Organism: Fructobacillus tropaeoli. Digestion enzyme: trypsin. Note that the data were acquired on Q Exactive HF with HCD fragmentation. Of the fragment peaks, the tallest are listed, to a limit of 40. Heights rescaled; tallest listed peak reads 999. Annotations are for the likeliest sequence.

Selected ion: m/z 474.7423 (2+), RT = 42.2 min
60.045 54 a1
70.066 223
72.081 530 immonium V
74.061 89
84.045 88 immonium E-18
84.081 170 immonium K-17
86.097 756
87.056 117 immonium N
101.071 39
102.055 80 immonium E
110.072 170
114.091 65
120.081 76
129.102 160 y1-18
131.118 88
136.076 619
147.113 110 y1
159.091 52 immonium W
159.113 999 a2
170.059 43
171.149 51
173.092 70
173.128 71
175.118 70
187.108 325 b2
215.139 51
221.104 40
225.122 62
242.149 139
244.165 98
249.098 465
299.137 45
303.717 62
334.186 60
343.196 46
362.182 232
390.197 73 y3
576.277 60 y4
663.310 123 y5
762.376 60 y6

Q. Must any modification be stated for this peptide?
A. Negative.

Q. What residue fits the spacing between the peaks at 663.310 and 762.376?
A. A residue mass of 99.068, that of valine (V), matches the observed gap of 99.066.

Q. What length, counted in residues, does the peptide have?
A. It contains 8 residues.

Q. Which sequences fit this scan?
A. SVVSWNEK [firm, 99%]